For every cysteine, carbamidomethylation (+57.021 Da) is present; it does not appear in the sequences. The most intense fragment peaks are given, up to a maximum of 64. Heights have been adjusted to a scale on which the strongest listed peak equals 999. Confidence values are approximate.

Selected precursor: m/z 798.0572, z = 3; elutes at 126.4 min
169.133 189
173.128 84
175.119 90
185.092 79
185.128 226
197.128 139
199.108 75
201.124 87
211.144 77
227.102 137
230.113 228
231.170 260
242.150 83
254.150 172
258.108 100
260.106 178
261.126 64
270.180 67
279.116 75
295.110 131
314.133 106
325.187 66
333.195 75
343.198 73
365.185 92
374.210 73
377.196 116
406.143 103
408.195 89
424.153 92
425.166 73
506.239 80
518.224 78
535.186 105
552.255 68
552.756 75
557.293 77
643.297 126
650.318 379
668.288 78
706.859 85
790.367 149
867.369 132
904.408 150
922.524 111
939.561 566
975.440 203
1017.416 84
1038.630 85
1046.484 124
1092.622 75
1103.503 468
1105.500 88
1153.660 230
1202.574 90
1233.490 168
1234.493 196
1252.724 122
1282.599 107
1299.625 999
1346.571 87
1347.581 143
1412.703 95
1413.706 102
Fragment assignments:
1299.625: y12
1103.503: y10
650.318: y12 2+
185.128: b2
975.440: y8
254.150: internal-PVG
904.408: y7
790.367: y6
867.369: b7
643.297: y5
1046.484: y9
377.196: y3
1282.599: y12-NH3
406.143: internal-EFM[Oxidation]-H2O
1413.706: y13 13C
1412.703: y13
424.153: internal-EFM[Oxidation]
1202.574: y11
175.119: y1
408.195: internal-FM[Oxidation]I
706.859: y13 2+
506.239: y4
552.756: y10 2+ 13C
374.210: internal-M[Oxidation]IL
552.255: y10 2+
325.187: internal-PVGA
Likeliest peptide: LAMQEFM[Oxidation]ILPVGAANFHEAMR [55%] or LAM[Oxidation]QEFMILPVGAANFHEAMR [45%]
The fragments leave the site open.

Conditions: The sample originates from Dicentrarchus labrax. Recorded for this sample: material: liver; time: 85 days of feeding. Proteolysis: trypsin. Run on Q Exactive.